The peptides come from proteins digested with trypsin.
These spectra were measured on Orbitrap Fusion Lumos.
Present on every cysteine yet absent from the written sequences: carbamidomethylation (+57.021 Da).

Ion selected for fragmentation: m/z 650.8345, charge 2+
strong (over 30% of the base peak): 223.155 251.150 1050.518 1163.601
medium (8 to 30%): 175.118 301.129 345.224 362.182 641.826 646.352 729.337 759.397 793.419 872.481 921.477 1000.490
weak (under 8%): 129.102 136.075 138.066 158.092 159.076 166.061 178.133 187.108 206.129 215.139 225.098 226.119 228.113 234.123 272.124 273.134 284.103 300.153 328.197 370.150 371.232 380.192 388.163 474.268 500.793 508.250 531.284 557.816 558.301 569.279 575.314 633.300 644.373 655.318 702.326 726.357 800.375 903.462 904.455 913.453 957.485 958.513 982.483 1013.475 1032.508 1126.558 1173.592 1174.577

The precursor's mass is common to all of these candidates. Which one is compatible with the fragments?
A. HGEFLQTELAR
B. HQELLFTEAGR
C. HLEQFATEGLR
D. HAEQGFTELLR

(C)

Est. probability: 99%
Assigned peaks:
* 175.118 = y1
* 345.224 = y3
* 474.268 = y4
* 575.314 = y5
* 646.352 = y6
* 793.419 = y7
* 921.477 = y8
* 1050.518 = y9
* 1163.601 = y10
* 251.150 = b2
* 380.192 = b3
* 508.250 = b4
* 655.318 = b5
* 726.357 = b6
* 1013.475 = b9
* 1126.558 = b10
* 158.092 = y1-NH3
* 328.197 = y3-NH3
* 903.462 = y8-H2O
* 904.455 = y8-NH3
* 1032.508 = y9-H2O
* 362.182 = b3-H2O
* 223.155 = a2
* 641.826 = precursor-H2O^2
* 300.153 = EGL internal
Probably mixed in: YHSLAPMYYR, charge 2, m/z 650.81; its peaks: b2 301.129, b3 388.163, y5 729.337, b7 800.375, y7 913.453, y8 1000.490